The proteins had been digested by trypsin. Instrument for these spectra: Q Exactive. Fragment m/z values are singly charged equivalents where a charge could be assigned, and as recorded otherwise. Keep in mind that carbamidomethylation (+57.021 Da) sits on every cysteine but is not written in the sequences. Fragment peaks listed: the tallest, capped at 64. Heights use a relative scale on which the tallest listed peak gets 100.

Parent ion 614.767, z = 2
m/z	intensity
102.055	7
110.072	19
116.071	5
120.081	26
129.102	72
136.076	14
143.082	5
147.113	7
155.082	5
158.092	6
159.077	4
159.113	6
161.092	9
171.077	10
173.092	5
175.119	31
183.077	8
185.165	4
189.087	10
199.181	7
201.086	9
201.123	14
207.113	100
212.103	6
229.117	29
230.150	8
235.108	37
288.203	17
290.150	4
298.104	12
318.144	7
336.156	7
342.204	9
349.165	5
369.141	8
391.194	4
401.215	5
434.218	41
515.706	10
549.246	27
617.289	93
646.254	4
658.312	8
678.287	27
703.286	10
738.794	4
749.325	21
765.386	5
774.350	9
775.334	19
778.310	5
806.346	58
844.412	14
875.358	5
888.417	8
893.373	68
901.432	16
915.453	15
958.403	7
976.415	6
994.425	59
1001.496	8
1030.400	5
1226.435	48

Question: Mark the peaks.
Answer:
175.119 → y1+ +R
434.218 → y4+ +GMA
549.246 → y5+ +D
678.287 → y6+ +E
749.325 → y7+ +A
806.346 → y8+ +G
893.373 → y9+ +S
994.425 → y10+ +T
235.108 → b2+ +SF
336.156 → b3+ +T
158.092 → y1-NH3+
976.415 → y10-H2O+
318.144 → b3-H2O+
207.113 → a2+
161.092 → internal TS-CO
171.077 → internal TS-H2O
173.092 → internal AE-CO
183.077 → internal AE-H2O
189.087 → internal TS
201.086 → internal AE
102.055 → E immonium
120.081 → F immonium

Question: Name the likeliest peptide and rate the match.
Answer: SFTSGAEDGMAR
Probability: 99%
Other candidates: none found

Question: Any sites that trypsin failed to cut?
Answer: There are none.